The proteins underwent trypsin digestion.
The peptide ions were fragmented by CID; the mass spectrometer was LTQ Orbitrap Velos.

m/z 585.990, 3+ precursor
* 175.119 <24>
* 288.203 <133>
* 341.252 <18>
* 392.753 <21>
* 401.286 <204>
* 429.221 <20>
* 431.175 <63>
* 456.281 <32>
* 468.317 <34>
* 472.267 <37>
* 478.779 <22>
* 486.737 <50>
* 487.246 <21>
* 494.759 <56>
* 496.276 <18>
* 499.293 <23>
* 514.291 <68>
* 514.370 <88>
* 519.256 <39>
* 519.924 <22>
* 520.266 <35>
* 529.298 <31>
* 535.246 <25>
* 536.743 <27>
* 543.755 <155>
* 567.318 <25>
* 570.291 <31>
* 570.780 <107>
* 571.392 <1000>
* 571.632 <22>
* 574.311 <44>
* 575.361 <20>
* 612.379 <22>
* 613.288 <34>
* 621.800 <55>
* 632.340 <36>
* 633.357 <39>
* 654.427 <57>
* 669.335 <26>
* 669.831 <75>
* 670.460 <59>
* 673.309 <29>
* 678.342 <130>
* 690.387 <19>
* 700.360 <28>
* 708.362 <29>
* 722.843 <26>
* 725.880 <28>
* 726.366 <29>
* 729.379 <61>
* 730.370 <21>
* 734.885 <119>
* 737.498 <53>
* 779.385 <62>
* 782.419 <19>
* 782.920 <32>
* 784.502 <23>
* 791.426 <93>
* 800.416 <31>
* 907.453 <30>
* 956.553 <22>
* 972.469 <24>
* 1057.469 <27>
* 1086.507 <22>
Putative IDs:
- KVLDSGQ(deam)AGDNVGLLLR [95%]
Chemical formula: C75H130N22O26; Monoisotopic mass: 1754.9527 Da; Bonds covered: 12 of 16; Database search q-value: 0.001; Neutral mass: 1754.948 Da; Residues the ladder does not order: K1-L3, S5-Q7
Fragment ions: 175.12 y1 | 288.20 y2 | 341.25 b3 | 392.75 y7++ | 401.29 y3 | 429.22 b9++ | 456.28 b4 | 478.78 y9++ | 486.74 b10++ | 514.37 y4 | 535.25 b11-NH3++ | 543.76 b11++ | 571.39 y5 | 613.29 b13-NH3++ | 621.80 b13++ | 669.34 b14-H2O++ | 669.83 b14-NH3++ | 670.46 y6 | 678.34 b14++ | 708.36 y14++ | 725.88 b15-H2O++ | 726.37 b15-NH3++ | 729.38 b7 | 734.89 b15++ | 782.92 b16-NH3++ | 784.50 y7 | 791.43 b16++ | 800.42 b8 | 956.55 y9 | 972.47 b10 | 1086.51 b11